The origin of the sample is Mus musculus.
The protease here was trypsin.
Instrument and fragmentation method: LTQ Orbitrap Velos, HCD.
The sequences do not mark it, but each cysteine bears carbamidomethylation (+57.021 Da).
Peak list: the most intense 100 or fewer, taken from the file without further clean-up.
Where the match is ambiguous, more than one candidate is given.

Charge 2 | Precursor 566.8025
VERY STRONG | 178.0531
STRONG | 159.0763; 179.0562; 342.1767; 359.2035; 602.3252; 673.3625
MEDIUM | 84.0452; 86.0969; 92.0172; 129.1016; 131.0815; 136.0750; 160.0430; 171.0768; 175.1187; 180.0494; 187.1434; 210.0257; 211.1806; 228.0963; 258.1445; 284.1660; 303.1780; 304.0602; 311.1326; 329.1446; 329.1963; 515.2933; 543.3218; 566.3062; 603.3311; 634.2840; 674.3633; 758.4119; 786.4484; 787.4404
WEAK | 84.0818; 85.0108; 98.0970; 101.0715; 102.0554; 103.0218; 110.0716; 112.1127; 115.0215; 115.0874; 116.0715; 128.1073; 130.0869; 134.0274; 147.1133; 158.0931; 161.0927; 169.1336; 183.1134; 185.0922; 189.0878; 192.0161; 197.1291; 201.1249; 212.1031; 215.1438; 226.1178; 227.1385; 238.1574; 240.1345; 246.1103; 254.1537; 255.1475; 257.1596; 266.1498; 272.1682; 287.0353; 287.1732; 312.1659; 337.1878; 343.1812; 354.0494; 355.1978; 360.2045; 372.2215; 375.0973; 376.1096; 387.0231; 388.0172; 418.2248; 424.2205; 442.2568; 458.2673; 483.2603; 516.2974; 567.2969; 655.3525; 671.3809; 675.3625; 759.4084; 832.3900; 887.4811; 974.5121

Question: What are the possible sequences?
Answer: TASSLASGVPSR [near certain]

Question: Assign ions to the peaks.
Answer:
immonium L/I	86.0969
y1-NH3	158.0931
y1	175.1187
int ASS-H2O	228.0963
int ASS	246.1103
b4-H2O	329.1446
y7^2	337.1878
y3-NH3	342.1767
y3-NH3 iso1	343.1812
y3	359.2035
y3 iso1	360.2045
y4	458.2673
y5	515.2933
y5 iso1	516.2974
y6	602.3252
y6 iso1	603.3311
y7-H2O	655.3525
y7	673.3625
y7 iso1	674.3633
y7 iso2	675.3625
y8	786.4484

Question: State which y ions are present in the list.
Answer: y1, y3, y4, y5, y6, y7 and y8.